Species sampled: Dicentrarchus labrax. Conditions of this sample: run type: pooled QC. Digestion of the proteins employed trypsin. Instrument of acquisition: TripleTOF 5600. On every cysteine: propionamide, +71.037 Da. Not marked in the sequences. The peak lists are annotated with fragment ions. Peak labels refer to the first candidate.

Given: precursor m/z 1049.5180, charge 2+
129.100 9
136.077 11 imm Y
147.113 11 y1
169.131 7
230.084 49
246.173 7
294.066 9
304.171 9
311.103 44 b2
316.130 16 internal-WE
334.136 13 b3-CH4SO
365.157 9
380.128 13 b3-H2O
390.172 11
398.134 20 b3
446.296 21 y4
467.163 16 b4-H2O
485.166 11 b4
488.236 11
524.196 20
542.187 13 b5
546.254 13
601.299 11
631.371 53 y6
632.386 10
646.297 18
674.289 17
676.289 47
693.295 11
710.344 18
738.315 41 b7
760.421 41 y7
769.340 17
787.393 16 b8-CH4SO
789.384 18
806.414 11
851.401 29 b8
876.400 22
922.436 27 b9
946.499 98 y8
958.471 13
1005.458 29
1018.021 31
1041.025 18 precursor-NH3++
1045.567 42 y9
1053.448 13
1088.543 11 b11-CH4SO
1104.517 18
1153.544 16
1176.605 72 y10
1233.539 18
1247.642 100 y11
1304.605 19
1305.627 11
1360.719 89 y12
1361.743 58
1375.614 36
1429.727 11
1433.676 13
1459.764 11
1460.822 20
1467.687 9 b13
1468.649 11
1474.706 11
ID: YM[+15.9949]SSGPVLAMVWEGQSIVK
Estimated probability: 99%
Theoretical neutral mass: 2097.0275 Da | Precursor error: -2.9 ppm | Backbone bonds with an ion: 13 of 18 | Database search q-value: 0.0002 | Species: Dicentrarchus labrax | Observed mass: 2097.021 Da